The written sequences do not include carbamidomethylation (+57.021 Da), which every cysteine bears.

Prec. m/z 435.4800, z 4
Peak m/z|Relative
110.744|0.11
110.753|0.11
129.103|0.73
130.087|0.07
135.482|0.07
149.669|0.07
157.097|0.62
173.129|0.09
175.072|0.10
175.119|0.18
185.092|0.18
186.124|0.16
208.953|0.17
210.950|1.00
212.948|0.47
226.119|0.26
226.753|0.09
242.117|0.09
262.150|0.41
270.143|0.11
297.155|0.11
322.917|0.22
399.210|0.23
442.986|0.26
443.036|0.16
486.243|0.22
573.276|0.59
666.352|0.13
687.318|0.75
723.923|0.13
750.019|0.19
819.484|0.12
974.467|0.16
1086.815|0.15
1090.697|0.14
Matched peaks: y1 +R at 175.119, y2 +S at 262.150, y3 +H at 399.210, y4 +S at 486.243, y5 +S at 573.276, y6 +N at 687.318, y9 +SSL at 974.467, b2 +SP at 185.092, b3 +G at 242.117, b7 at 666.352, a2 at 157.097, SS internal at 175.072, GK internal at 186.124, PQ internal at 226.119, PQA internal at 297.155
Peptide: SPGKPQAVSSLNSSHSR (confidence 0.90)
Modifications: none; Error: +8.7 ppm; Share of listed intensity explained: 48%; From protein: AF4/FMR2 family member 4 (AFF4, Q9UHB7); Position in protein: 180-196; Residues whose order the peaks leave open: S1-P2, K4-A7, S9-L11

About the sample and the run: Origin (species): Homo sapiens. The method of fragmentation was HCD.